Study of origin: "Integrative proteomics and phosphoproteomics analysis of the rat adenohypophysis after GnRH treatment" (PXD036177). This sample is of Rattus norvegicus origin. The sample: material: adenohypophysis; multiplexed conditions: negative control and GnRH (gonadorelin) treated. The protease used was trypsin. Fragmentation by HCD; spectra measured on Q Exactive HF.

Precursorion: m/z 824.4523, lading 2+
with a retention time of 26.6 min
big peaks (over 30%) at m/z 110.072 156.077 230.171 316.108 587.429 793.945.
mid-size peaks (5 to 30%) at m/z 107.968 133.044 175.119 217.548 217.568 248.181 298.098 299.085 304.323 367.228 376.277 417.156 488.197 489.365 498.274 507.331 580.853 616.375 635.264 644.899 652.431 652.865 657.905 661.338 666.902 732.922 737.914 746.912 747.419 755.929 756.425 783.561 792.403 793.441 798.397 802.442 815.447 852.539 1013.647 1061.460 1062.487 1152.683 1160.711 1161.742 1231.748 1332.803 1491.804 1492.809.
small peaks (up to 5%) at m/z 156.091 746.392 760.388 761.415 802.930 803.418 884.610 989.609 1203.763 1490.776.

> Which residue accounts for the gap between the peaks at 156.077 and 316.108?
Gap of 160.031 observed, consistent with residue mass 160.031 for cysteine (C) with carbamidomethylation.

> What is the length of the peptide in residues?
Residues: 10.

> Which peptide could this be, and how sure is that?
#1 (+229.16)-K(+229.16)PVTEFATC(+57.02)H [99%]

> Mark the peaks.
110.072 is Imm-H, 133.044 is Imm-C(cam), 156.077 is y1, 230.171 is intact tag, 298.098 is y2-H2O, 316.108 is y2, 417.156 is y3, 488.197 is y4, 507.331 is b5++, 580.853 is b6++, 587.429 is b1, 616.375 is b7++, 635.264 is y5, 657.905 is b8-H2O++, 666.902 is b8++, 737.914 is b9-H2O++, 746.912 is b9++, 747.419 is b9++ M+1, 783.561 is b3, 815.447 is precursor-H2O++, 884.610 is b4, 1013.647 is b5, 1061.460 is y9, 1160.711 is b6, 1231.748 is b7, 1332.803 is b8, 1492.809 is b9